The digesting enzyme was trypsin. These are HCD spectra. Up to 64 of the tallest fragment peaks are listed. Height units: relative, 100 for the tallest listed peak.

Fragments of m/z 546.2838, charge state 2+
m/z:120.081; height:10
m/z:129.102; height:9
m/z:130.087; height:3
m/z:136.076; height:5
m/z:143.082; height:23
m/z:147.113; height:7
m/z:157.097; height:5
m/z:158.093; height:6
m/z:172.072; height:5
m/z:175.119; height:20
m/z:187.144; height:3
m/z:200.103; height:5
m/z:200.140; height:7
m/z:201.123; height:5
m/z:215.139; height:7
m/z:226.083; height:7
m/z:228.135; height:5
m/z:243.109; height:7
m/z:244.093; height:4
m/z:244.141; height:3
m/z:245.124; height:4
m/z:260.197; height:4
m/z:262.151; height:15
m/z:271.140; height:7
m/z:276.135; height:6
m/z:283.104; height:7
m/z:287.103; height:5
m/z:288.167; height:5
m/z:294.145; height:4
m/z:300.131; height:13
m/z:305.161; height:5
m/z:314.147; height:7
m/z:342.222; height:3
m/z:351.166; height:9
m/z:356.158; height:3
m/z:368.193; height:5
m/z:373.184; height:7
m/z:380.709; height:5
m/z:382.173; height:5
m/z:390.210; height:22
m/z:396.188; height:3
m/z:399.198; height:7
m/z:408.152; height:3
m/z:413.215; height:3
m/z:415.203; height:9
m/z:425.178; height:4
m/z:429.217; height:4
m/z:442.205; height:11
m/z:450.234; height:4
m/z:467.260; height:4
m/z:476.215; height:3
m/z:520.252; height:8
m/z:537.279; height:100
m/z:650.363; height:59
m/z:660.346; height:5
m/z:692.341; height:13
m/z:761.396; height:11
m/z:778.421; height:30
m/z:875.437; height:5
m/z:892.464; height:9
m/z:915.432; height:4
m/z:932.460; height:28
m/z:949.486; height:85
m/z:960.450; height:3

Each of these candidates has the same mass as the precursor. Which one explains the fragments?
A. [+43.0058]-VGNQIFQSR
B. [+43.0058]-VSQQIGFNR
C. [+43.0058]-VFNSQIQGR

Option A: [+43.0058]-VGNQIFQSR. b and y ions matched to peaks: 12 for A, 3 for B and 3 for C.

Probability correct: 99%
Annotated peaks: 120.08 (imm. F), 143.08 (b1), 158.09 (y1-NH3), 172.07 (internal GN), 175.12 (y1), 200.10 (b2), 243.11 (internal NQ), 244.14 (y2-H2O), 245.12 (y2-NH3), 262.15 (y2), 276.14 (internal FQ), 300.13 (internal GNQ), 314.15 (b3), 373.18 (y3-NH3), 380.71 (y6-H2O^2+), 390.21 (y3), 413.22 (internal GNQI), 425.18 (b4-NH3), 442.21 (b4), 520.25 (y4-NH3), 537.28 (y4), 650.36 (y5), 761.40 (y6-NH3), 778.42 (y6), 875.44 (y7-NH3), 892.46 (y7), 932.46 (y8-NH3), 949.49 (y8)